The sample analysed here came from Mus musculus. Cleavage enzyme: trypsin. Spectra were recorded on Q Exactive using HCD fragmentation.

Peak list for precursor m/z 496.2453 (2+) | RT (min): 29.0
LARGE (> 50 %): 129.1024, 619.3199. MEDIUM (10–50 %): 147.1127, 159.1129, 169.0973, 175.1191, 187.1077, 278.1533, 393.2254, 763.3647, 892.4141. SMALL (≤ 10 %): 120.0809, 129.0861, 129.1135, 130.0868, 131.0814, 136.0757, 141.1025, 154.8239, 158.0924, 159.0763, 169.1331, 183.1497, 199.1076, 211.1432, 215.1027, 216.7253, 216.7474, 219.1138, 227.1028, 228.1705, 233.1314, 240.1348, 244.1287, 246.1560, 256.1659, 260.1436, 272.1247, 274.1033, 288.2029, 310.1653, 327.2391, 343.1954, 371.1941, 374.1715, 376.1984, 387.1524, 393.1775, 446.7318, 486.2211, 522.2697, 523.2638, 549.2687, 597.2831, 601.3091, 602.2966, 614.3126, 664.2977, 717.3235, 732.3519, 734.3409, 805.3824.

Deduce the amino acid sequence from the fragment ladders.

Precursor m/z 496.2453, charge 2+, neutral mass 990.476 Da.

y ladder (C-terminus first), start = water + proton (19.018):
y1 175.1191: +156.1013 = R
y2 246.1560: +71.0369 = A
y3 393.2254: +147.0694 = F
y4 522.2697: +129.0443 = E
y5 619.3199: +97.0502 = P
y6 734.3409: +115.0210 = D
y7 805.3824: +71.0415 = A
y8 892.4141: +87.0317 = S
End of the y ladder to MH+: 99.07 = V

Spectrum assigned to VSADPEFAR (calc. 990.477 Da).

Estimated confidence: almost certain, 99%
Ions assigned: 120.08 is imm F; 129.11 is imm R; 131.08 is SA-CO internal; 158.09 is y1-NH3; 159.08 is SA internal; 159.11 is a2; 169.10 is b2-H2O; 175.12 is y1; 187.11 is b2; 199.11 is PE-CO internal; 219.11 is FA internal; 227.10 is PE internal; 240.13 is b3-H2O; 246.16 is y2; 274.10 is SAD internal; 310.17 is y5++; 374.17 is PEF internal; 376.20 is y3-NH3; 393.23 is y3; 522.27 is y4; 601.31 is y5-H2O; 602.30 is y5-NH3; 619.32 is y5; 717.32 is y6-NH3; 734.34 is y6; 805.38 is y7; 892.41 is y8